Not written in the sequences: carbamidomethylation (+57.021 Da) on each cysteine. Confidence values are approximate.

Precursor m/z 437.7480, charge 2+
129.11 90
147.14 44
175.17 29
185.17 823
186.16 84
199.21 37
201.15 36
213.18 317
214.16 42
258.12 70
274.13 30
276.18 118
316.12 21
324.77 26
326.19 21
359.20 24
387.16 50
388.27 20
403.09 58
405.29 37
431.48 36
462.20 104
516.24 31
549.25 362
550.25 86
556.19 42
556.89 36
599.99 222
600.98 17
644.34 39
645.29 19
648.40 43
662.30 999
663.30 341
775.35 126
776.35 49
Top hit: VIISGEEK [confident, 99%]
PTMs: none; Precursor error: +0.8 ppm; Backbone bonds with an ion: 7 of 7; Protein: AMP deaminase 2 (Ampd2, Q9DBT5); Position in protein: 168-175; Protein's organism: Mus musculus
Ion assignments: y1-H2O (129.11) | y1 (147.14) | a2 (185.17) | b2 (213.18) | y2-H2O (258.12) | y2 (276.18) | b3 (326.19) | y3-H2O (387.16) | y3 (405.29) | y4 (462.20) | y5 (549.25) | y5 M+1 (550.25) | y6-H2O (644.34) | y6 (662.30) | y6 M+1 (663.30) | y7 (775.35) | y7 M+1 (776.35)

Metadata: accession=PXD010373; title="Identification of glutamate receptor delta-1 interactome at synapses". Source species: Mus musculus. Proteins were digested with trypsin. Instrument: Orbitrap Fusion Lumos (fragmentation by HCD). MS2 resolution: low (0.5 m/z tolerance).